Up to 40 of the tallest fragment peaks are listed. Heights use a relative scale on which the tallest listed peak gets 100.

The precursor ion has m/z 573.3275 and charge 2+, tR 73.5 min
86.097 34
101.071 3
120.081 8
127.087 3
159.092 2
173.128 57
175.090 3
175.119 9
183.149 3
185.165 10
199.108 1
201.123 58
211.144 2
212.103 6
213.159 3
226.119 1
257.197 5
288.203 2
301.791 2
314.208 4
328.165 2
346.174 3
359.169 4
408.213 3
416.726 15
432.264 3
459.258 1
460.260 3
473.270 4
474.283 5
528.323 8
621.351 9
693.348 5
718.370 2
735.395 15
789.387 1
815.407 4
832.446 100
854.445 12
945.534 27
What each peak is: {"L/I immonium": 86.097, "a2": 173.128, "y1": 175.119, "b2": 201.123, "y2": 288.203, "b3": 314.208, "y6-NH3++": 408.213, "y6++": 416.726, "y7++": 473.270, "y6": 832.446, "y7": 945.534}
Ranking: {"ISLRDIC(cam)IR": 0.55}
Precursor neutral mass: 1144.640 Da

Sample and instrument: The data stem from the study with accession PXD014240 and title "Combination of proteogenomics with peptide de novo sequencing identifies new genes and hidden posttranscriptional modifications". The sample derives from Sordaria macrospora. Sample conditions: strain: R19027 (wild type); genotype: wild type; genome: PRJNA391581; material: mycelium; time: 7 days; medium: BMM liquid medium; method: trypsin digestion, pH 8. Protein cleavage by trypsin.